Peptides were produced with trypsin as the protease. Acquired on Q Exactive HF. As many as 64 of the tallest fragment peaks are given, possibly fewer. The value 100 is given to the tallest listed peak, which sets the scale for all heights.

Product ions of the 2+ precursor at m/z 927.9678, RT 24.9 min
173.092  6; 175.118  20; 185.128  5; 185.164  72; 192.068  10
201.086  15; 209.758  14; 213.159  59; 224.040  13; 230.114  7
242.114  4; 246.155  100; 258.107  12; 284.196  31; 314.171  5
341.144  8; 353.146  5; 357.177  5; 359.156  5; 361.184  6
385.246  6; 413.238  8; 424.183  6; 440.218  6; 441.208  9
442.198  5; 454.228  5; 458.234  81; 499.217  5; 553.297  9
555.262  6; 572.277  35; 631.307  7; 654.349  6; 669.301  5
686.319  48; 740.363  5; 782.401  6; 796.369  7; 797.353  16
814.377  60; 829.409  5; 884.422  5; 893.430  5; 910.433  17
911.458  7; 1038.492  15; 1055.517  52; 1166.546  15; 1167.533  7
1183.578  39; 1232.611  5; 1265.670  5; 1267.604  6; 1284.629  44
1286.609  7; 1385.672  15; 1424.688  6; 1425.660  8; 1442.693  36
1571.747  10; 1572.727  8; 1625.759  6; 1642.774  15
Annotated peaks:
173.092	internal AE-CO
175.118	y1
185.128	internal IA
185.164	a2
201.086	internal AE
213.159	b2
230.114	internal TQ
246.155	y2
258.107	internal AEG
284.196	b3
314.171	internal IAE
359.156	internal AEGT
361.184	y3
385.246	a4
413.238	b4
441.208	y4-NH3
458.234	y4
553.297	b6-H2O
572.277	y5
654.349	b7-H2O
686.319	y6
782.401	b8-H2O
796.369	y7-H2O
797.353	y7-NH3
814.377	y7
910.433	y8-NH3
1038.492	y9-NH3
1055.517	y9
1166.546	y10-NH3
1183.578	y10
1267.604	y11-NH3
1284.629	y11
1385.672	y12
1424.688	y13-H2O
1425.660	y13-NH3
1442.693	y13
1571.747	y14
1625.759	y15-NH3
1642.774	y15
ID: VIAEGTTQQLQNNPDAR - confident, 99%
Theoretical neutral mass: 1853.9232 Da; Precursor error: -1.1 ppm; Explained intensity: 85%; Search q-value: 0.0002; Observed mass: 1853.921 Da; Order not shown by the fragments: V1-I2, Q9-L10